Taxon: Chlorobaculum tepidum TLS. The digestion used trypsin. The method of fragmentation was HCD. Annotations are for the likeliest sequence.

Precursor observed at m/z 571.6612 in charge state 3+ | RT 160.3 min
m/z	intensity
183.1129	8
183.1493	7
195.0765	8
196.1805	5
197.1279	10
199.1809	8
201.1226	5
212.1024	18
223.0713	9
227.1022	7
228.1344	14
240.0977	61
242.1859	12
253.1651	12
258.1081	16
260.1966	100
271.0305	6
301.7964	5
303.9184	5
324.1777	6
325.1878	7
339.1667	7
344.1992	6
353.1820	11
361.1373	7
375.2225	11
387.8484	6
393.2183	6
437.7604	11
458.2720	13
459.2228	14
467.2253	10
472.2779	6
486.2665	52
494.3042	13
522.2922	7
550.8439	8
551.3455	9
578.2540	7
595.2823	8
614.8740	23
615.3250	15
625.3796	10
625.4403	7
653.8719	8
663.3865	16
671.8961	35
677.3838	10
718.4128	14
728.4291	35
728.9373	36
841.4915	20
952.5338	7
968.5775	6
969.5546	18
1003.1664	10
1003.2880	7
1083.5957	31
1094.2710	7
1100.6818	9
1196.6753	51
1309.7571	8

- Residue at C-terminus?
  The residue is lysine (K).

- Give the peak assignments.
  260.1966 y2 +LK; 375.2225 y3 +D; 522.2922 y4 +F; 718.4128 y6 +PV; 437.7604 y7 2+ +R; 494.3042 y8 2+ +L; 1100.6818 y9 +L; 550.8439 y9 2+; 614.8740 y10 2+ +Q; 671.8961 y11 2+ +N; 258.1081 b2 +EQ; 242.1859 y2-H2O; 663.3865 y11-NH3 2+; 240.0977 b2-H2O; 353.1820 b3-H2O; 467.2253 b4-H2O; 595.2823 b5-H2O; 197.1279 PV internal; 228.1344 LN internal; 344.1992 PVF internal; 459.2228 PVFD internal; 551.3455 y9 2+ isotope

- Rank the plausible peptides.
  1. EQLNQLLRPVFDLK (99%)

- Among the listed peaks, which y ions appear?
  y2, y3, y4, y6, y7, y8, y9, y10 and y11.